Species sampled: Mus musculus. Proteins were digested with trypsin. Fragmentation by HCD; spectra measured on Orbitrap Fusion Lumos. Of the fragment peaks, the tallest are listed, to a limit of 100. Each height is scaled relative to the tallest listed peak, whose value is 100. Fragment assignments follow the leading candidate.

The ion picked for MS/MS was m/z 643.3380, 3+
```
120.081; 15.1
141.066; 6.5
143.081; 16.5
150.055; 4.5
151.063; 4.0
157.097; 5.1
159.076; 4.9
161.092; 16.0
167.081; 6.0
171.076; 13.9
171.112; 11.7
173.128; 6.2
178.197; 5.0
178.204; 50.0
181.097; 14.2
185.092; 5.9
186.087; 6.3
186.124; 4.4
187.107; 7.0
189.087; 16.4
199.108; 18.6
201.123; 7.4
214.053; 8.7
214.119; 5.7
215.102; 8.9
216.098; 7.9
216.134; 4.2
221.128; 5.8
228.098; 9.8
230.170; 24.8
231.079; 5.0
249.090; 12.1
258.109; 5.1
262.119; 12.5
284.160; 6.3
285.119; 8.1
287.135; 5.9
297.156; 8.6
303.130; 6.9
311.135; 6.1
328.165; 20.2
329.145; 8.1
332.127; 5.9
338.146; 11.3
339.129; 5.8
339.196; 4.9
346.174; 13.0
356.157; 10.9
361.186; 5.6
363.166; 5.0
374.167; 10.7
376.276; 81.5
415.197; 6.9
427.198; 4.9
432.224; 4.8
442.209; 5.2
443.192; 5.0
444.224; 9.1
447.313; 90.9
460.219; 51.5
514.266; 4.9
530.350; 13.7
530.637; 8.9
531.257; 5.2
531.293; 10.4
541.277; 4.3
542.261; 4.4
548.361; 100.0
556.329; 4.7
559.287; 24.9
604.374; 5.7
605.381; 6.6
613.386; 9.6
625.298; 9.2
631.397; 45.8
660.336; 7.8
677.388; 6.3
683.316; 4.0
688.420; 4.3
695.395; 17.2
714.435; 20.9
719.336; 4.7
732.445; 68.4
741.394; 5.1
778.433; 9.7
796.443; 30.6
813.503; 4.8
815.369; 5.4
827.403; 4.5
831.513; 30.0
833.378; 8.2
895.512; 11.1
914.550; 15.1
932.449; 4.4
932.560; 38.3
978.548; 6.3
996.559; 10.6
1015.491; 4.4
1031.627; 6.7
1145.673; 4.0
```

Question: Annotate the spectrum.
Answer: 376.276 -> y1 +K[TMT6plex]; 447.313 -> y2 +A; 548.361 -> y3 +T; 695.395 -> y4 +M[Oxidation]; 796.443 -> y5 +T; 895.512 -> y6 +V; 996.559 -> y7 +T; 189.087 -> b2 +ST; 303.130 -> b4 +GG; 374.167 -> b5 +A; 719.336 -> b8 +PTF; 833.378 -> b9 +N; 932.449 -> b10 +V; 530.350 -> y3-H2O; 631.397 -> y4-CH4SO; 677.388 -> y4-H2O; 339.196 -> y4-H2O++; 732.445 -> y5-CH4SO; 778.433 -> y5-H2O; 831.513 -> y6-CH4SO; 932.560 -> y7-CH4SO; 978.548 -> y7-H2O; 1031.627 -> y8-CH4SO; 1145.673 -> y9-CH4SO; 171.076 -> b2-H2O; 228.098 -> b3-H2O; 285.119 -> b4-H2O; 356.157 -> b5-H2O; 815.369 -> b9-H2O; 1015.491 -> b11-H2O; 161.092 -> a2; 346.174 -> a5; 186.087 -> internal-GGA; 216.098 -> internal-TGG; 287.135 -> internal-TGGA; 361.186 -> internal-FNV; 363.166 -> internal-TFN; 460.219 -> internal-PTFN; 559.287 -> internal-PTFNV; 660.336 -> internal-PTFNVT; 120.081 -> imm. F; 230.170 -> cleaved tag

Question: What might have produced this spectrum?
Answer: {"STGGAPTFNVTVTM[Oxidation]TAK[TMT6plex]": 0.99}